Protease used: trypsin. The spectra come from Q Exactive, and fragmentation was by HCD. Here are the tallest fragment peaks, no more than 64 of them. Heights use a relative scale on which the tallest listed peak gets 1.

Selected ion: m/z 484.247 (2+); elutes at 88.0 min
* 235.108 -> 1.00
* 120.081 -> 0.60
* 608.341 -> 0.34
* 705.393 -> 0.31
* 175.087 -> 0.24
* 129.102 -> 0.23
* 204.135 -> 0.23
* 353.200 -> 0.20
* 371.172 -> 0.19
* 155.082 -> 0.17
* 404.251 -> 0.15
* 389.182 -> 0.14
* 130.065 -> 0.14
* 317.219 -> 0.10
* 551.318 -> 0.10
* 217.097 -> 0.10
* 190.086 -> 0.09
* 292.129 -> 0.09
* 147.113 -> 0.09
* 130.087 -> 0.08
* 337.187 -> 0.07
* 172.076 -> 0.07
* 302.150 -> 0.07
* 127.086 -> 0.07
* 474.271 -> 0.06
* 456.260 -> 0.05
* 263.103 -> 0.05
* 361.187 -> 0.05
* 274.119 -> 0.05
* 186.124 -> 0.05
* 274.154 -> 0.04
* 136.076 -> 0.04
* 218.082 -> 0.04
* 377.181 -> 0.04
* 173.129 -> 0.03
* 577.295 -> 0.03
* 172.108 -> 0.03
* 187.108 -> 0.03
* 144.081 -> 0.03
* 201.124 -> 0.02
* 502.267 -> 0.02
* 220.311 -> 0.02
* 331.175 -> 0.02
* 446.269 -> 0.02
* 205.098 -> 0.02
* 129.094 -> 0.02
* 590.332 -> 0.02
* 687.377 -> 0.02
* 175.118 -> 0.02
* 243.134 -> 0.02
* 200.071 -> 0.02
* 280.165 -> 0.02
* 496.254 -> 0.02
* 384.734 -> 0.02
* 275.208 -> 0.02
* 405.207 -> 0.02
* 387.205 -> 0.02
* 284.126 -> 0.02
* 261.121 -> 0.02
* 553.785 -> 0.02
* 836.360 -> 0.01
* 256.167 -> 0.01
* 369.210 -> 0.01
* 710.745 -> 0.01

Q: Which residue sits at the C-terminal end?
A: Lysine (K)

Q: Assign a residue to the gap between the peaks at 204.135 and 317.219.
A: Here the gap is 113.084, a match for leucine or isoleucine (L/I) with its residue mass of 113.084.

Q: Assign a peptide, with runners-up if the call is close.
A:
1. DFPGFSIGK 99%

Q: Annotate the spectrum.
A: 147.113 y(1) | 204.135 y(2) | 317.219 y(3) | 404.251 y(4) | 551.318 y(5) | 608.341 y(6) | 705.393 y(7) | 353.200 y(7)++ | 263.103 b(2) | 129.102 y(1)-H2O | 130.087 y(1)-NH3 | 186.124 y(2)-H2O | 187.108 y(2)-NH3 | 590.332 y(6)-H2O | 687.377 y(7)-H2O | 235.108 a(2) | 127.086 int PG-CO | 155.082 int PG | 173.129 int SI-CO | 201.124 int SI | 205.098 int GF | 274.119 int GFS-H2O | 292.129 int GFS | 302.150 int FPG | 389.182 int PGFS | 502.267 int PGFSI | 120.081 Imm-F

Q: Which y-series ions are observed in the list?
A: y1, y2, y3, y4, y5, y6 and y7.

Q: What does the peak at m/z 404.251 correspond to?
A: Peak m/z 404.251 -> y(4): the last 4 residues (SIGK), charge 1+.

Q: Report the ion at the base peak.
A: The identity of the m/z 235.108 peak is a(2): the first 2 residues (DF), charge 1+, minus CO.